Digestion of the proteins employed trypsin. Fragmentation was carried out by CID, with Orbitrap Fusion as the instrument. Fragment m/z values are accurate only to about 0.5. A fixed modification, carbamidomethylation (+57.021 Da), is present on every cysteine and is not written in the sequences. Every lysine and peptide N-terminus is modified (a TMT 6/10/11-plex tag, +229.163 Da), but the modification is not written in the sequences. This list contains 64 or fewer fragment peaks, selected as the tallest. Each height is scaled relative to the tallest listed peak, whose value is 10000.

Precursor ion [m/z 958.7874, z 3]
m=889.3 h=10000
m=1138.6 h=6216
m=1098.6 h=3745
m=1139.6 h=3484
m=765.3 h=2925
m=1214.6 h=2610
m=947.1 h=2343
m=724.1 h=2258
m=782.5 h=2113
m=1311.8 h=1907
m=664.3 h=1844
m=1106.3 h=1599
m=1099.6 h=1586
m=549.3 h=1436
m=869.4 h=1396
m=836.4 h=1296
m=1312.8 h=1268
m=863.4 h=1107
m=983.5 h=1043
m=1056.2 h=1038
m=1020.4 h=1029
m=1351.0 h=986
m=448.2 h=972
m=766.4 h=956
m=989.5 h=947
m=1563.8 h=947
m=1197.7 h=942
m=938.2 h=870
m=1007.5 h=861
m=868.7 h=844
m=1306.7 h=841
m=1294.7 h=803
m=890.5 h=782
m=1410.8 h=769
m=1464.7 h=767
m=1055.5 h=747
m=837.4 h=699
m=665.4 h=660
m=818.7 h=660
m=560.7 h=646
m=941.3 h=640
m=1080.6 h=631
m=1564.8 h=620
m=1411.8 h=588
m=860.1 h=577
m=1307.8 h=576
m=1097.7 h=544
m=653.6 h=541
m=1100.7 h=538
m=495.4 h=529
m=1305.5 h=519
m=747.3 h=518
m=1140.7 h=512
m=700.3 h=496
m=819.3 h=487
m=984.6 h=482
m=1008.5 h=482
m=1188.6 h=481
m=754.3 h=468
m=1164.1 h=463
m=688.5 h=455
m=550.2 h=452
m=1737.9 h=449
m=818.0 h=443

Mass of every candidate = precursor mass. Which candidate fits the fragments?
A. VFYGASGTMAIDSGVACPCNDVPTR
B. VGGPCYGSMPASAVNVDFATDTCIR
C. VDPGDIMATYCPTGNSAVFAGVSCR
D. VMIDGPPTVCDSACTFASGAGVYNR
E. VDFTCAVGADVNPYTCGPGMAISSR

VGGPCYGSMPASAVNVDFATDTCIR (B).

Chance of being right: 99%
Fragment annotation: 448.2 y(3), 549.3 y(4), 550.2 y(4) M+1, 664.3 y(5), 665.4 y(5) M+1, 688.5 b(12)-H2O++, 700.3 b(5), 724.1 b(13)-H2O++, 747.3 y(6)-H2O, 765.3 y(6), 766.4 y(6) M+1, 782.5 b(14)++, 819.3 y(7)-NH3, 836.4 y(7), 837.4 y(7) M+1, 860.1 y(16)-H2O++, 863.4 b(6), 869.4 y(16)++, 889.3 b(16)++, 983.5 y(8), 984.6 y(8) M+1, 989.5 b(8)-H2O, 1007.5 b(8), 1008.5 b(8) M+1, 1020.4 b(18)++, 1055.5 b(19)++, 1080.6 y(9)-H2O, 1098.6 y(9), 1099.6 y(9) M+1, 1106.3 b(20)++, 1138.6 b(9), 1139.6 b(9) M+1, 1197.7 y(10), 1306.7 b(11), 1307.8 b(11) M+1, 1311.8 y(11), 1312.8 y(11) M+1, 1351.0 b(24)++, 1410.8 y(12), 1411.8 y(12) M+1, 1464.7 b(13), 1563.8 b(14), 1564.8 b(14) M+1